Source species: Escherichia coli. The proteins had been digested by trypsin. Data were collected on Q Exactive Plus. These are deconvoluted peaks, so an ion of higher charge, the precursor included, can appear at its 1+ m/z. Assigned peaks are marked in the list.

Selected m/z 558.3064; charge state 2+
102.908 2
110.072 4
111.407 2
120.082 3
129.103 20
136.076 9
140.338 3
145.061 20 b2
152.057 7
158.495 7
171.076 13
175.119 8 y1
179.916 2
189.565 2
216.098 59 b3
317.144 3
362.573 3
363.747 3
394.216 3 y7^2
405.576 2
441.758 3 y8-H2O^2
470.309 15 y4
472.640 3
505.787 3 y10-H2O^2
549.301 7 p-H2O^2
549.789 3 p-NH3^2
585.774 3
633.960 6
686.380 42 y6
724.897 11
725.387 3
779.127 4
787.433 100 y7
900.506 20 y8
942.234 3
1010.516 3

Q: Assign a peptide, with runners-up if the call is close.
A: SGALTESPVVR
Confidence: 99%

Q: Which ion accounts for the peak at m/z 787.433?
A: m/z 787.433 is labelled y7, which refers to the last 7 residues (TESPVVR), charge 1+.

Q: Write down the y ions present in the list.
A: y1, y4, y6, y7 and y8.

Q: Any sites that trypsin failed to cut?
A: Zero missed sites.

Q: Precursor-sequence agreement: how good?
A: m/z (calc) = 558.3064; error = 0.0 ppm.